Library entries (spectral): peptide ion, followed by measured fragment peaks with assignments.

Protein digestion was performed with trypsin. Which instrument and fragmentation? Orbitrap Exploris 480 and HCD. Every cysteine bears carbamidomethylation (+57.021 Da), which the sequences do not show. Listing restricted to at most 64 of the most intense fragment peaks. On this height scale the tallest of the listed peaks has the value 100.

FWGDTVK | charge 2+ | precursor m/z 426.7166
[110.071, 3], [120.081, 100] "imm F", [127.123, 2], [129.102, 11] "y1-H2O+", [130.065, 3]
[130.086, 8] "y1-NH3+", [132.081, 6], [136.076, 3], [147.092, 3], [147.113, 15] "y1+"
[155.118, 10], [157.134, 2], [159.078, 2], [159.092, 12] "imm W", [169.133, 2]
[170.060, 3], [173.128, 3] "int TV-CO", [175.087, 43], [175.119, 7], [183.113, 4] "int TV-H2O"
[185.128, 4], [187.087, 6], [197.129, 3], [201.123, 3] "int TV", [215.139, 2]
[226.155, 3], [242.666, 6], [246.182, 7] "y2+", [256.093, 5] "int GDT-H2O", [261.139, 2]
[271.177, 2], [274.104, 13] "int GDT", [288.204, 2], [298.139, 2], [306.160, 17] "a2+"
[323.171, 4], [327.167, 3], [334.155, 3] "b2+", [341.182, 16], [344.669, 5] "y6-NH3++"
[345.175, 3], [347.229, 9] "y3+", [355.162, 5], [359.135, 3] "int WGD", [373.172, 2] "int GDTV"
[387.271, 2], [442.172, 3], [458.192, 2], [460.182, 4] "int WGDT", [462.255, 3] "y4+"
[467.297, 3], [484.324, 46], [501.266, 3] "y5-H2O+", [519.277, 45] "y5+", [531.255, 3]
[541.241, 2], [555.244, 7], [559.251, 3], [583.391, 2], [612.381, 2]
[668.329, 2], [687.345, 2] "y6-H2O+", [705.356, 29] "y6+", [747.453, 2]
Est. probability: 99%